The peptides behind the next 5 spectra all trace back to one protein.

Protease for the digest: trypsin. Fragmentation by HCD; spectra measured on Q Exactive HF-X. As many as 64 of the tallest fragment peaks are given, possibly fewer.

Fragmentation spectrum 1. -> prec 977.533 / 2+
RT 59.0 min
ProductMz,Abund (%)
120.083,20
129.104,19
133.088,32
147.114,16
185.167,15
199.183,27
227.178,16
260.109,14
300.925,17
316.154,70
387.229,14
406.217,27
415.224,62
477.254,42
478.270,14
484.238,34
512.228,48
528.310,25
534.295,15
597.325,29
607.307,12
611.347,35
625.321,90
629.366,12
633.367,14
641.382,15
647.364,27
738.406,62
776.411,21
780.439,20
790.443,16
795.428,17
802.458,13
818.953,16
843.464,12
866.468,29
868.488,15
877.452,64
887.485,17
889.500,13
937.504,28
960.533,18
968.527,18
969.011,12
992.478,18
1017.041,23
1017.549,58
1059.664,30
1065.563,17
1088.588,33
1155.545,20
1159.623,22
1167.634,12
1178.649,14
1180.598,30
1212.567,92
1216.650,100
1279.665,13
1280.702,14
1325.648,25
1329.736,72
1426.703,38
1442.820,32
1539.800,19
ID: SMVGHLLGAAGAIEGIAC(cam)VK
How sure: 0.99
Matched peaks: y(1)-H2O = 129.104 | y(1) = 147.114 | int LL-CO = 199.183 | int LL = 227.178 | int C(cam)V = 260.109 | y(3) = 406.217 | y(4) = 477.254 | a(6) = 597.325 | b(6)-H2O = 607.307 | b(6) = 625.321 | y(6) = 647.364 | b(7) = 738.406 | y(7) = 776.411 | y(16)++ = 790.443 | b(8) = 795.428 | y(17)++ = 818.953 | b(9) = 866.468 | y(18)++ = 868.488 | b(10) = 937.504 | y(9) = 960.533 | prec-H2O++ = 968.527 | prec-NH3++ = 969.011 | y(10) = 1017.549 | b(12) = 1065.563 | y(11) = 1088.588 | y(12) = 1159.623 | b(13) = 1178.649 | y(13) = 1216.650 | y(14) = 1329.736 | y(15) = 1442.820

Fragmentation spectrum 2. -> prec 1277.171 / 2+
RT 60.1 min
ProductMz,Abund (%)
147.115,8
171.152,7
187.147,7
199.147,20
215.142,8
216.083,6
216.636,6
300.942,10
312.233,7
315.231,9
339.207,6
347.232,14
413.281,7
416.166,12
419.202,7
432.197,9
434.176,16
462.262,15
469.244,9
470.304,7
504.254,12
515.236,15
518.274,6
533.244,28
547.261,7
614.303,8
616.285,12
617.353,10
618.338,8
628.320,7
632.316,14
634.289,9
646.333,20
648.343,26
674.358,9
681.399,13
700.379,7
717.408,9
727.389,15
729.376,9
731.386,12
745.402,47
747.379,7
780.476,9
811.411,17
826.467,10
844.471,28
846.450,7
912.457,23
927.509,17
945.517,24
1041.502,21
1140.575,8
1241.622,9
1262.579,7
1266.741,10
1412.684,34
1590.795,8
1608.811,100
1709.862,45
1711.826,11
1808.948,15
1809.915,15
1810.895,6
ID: VVITGM(ox)GAVTPVGNTVETYWDSLK
How sure: 0.99
Matched peaks: y(1) = 147.115 | a(2) = 171.152 | int IT-CO = 187.147 | b(2) = 199.147 | int IT = 215.142 | b(3) = 312.233 | y(3) = 347.232 | b(4) = 413.281 | int ITGM(ox) = 419.202 | y(4) = 462.262 | int PVGNT = 469.244 | b(5) = 470.304 | y(5) = 648.343 | b(7) = 674.358 | b(8)-CH4SO = 681.399 | a(8) = 717.408 | b(8)-H2O = 727.389 | b(8) = 745.402 | y(13)-H2O++ = 747.379 | b(9)-CH4SO = 780.476 | y(6) = 811.411 | b(9)-H2O = 826.467 | b(9) = 844.471 | y(7) = 912.457 | b(10)-H2O = 927.509 | b(10) = 945.517 | y(8) = 1041.502 | y(9) = 1140.575 | y(10) = 1241.622 | y(12) = 1412.684 | y(14)-H2O = 1590.795 | y(14) = 1608.811 | y(15) = 1709.862

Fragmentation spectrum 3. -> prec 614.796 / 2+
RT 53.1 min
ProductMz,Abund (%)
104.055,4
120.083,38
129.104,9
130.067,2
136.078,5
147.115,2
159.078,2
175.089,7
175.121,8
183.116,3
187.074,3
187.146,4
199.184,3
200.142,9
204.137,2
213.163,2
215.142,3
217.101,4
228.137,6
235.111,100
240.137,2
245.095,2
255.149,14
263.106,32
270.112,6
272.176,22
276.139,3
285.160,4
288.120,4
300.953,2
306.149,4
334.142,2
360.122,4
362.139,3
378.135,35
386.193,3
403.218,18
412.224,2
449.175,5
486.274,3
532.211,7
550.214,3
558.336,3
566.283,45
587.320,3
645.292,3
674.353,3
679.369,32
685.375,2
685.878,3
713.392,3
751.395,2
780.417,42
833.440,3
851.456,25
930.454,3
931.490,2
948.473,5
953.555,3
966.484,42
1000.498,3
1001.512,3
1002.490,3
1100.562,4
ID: DFDATLYMPR
How sure: 0.99
Matched peaks: imm(M) = 104.055 | imm(F) = 120.083 | imm(Y) = 136.078 | int DA-CO = 159.078 | y(1) = 175.121 | int DA = 187.074 | int TL-CO = 187.146 | int TL = 215.142 | a(2) = 235.111 | b(2)-H2O = 245.095 | y(2)-NH3 = 255.149 | b(2) = 263.106 | y(2) = 272.176 | int FDA = 334.142 | b(3)-H2O = 360.122 | b(3) = 378.135 | y(3)-NH3 = 386.193 | y(3) = 403.218 | b(4) = 449.175 | b(5)-H2O = 532.211 | y(4) = 566.283 | b(6)-H2O = 645.292 | y(5) = 679.369 | y(6) = 780.417 | y(7)-H2O = 833.440 | y(7) = 851.456 | y(8)-H2O = 948.473 | y(8) = 966.484

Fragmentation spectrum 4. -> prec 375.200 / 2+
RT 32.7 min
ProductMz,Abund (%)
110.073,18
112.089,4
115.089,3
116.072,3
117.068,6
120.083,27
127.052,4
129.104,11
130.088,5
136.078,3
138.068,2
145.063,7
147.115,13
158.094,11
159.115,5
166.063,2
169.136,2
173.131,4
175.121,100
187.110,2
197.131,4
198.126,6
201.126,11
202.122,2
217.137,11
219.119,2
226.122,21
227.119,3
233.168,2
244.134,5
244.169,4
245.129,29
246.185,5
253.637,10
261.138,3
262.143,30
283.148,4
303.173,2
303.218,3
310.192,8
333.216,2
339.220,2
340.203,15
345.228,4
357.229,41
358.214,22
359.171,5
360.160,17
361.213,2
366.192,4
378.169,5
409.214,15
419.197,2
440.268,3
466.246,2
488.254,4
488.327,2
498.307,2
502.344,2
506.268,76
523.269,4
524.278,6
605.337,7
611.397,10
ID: GSVPFDK
How sure: 0.98
Matched peaks: a(2) = 117.068 | imm(F) = 120.083 | b(2)-H2O = 127.052 | y(1)-H2O = 129.104 | y(1)-NH3 = 130.088 | b(2) = 145.063 | y(1) = 147.115 | b(3)-H2O = 226.122 | b(3) = 244.134 | y(4)++ = 253.637 | y(2) = 262.143 | y(5)++ = 303.173 | int PFD = 360.160 | prec-H2O++ = 366.192 | y(3) = 409.214 | b(5) = 488.254 | y(4) = 506.268 | y(5) = 605.337

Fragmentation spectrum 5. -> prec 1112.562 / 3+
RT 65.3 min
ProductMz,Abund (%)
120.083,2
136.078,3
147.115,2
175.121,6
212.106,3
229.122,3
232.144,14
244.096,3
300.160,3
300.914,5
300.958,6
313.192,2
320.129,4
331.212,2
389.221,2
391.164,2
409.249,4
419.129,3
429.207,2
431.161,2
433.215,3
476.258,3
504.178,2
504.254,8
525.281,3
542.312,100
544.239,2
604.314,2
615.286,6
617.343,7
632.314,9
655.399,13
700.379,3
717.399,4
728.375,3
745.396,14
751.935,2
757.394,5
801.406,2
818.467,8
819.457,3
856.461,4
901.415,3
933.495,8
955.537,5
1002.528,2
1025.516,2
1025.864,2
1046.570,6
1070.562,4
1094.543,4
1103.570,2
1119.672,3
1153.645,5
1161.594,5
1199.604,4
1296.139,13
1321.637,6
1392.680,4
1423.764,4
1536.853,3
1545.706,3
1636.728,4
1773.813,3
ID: ALQDGFLPPTIGYQVVDEAC(cam)DLDYIPNVGR
How sure: 0.99
Matched peaks: imm(F) = 120.083 | imm(Y) = 136.078 | y(1) = 175.121 | int PN = 212.106 | int DL = 229.122 | y(2) = 232.144 | int QD = 244.096 | b(3) = 313.192 | int DGF = 320.129 | y(3) = 331.212 | int LPPT = 409.249 | int DGFL = 433.215 | y(5)-NH3 = 525.281 | y(5) = 542.312 | a(6) = 604.314 | b(6)-NH3 = 615.286 | b(6) = 632.314 | y(6) = 655.399 | a(7) = 717.399 | b(7)-NH3 = 728.375 | b(7) = 745.396 | y(7) = 818.467 | y(8) = 933.495 | y(9) = 1046.570 | b(11) = 1153.645 | y(10) = 1161.594 | y(23)++ = 1296.139 | y(11) = 1321.637 | y(12) = 1392.680 | y(14) = 1636.728

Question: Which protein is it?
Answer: 3-oxoacyl-[acyl-carrier-protein] synthase 2 (fabF, A0AAW9K1L4, Carnobacterium maltaromaticum).

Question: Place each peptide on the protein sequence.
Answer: VVITGMGAVTPVGNTVETYWDSLK (4-27), DFDATLYMPR (54-63), GSVPFDK (216-222), SMVGHLLGAAGAIEGIACVK (335-354), ALQDGFLPPTIGYQVVDEACDLDYIPNVGR (355-384).

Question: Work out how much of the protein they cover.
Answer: Sequence coverage is 22% (91 of 414 residues).